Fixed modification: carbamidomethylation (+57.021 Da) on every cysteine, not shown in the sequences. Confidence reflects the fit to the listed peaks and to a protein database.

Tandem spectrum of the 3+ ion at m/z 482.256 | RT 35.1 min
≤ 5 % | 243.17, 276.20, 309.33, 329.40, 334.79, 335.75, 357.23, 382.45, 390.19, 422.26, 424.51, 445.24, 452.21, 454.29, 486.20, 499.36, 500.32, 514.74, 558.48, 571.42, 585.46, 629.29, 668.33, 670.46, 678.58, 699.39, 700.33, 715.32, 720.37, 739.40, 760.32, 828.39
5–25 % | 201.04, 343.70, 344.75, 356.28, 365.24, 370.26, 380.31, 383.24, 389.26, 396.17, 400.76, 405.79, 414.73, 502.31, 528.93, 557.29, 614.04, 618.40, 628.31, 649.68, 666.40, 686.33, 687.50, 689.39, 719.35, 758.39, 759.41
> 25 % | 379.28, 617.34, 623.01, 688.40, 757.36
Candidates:
* AEKLDEAAN(+0.98)LIEK	98%
Formula: C62H105N15O24 | Monoisotopic mass: 1443.7457 Da | Share of listed intensity explained: 69% | Bond coverage: 7 of 12 | Protein match: Phospholipid-transporting ATPase DRS2 (DRS2, P39524) | Protein's organism: Saccharomyces cerevisiae | Precursor neutral mass: 1443.746 Da | Residues the ladder does not order: A1-E2, K3-D5, N9-L10, E12-K13
Fragment annotation: 201.04 b2; 276.20 y2; 343.70 b6²⁺; 344.75 y6²⁺; 370.26 b7-H2O²⁺; 379.28 b7²⁺; 389.26 y3; 390.19 y3 M+1; 405.79 b8-H2O²⁺; 414.73 b8²⁺; 557.29 b5; 558.48 b5 M+1; 614.04 y11-H2O²⁺; 617.34 y5; 618.40 y5 M+1; 623.01 y11²⁺; 668.33 b6-H2O; 686.33 b6; 688.40 y6; 689.39 y6 M+1; 739.40 b7-H2O; 757.36 b7; 758.39 b7 M+1; 828.39 b8

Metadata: Species of origin: Saccharomyces cerevisiae. Experimental condition: material: cells; treatment: DSSO crosslinking 2.5 mM; extract: GFP-Trap pull-down. Protease for the digest: trypsin. Instrument: LTQ Orbitrap Velos, CID. Low-resolution MS/MS; allow 0.5 m/z on fragment masses.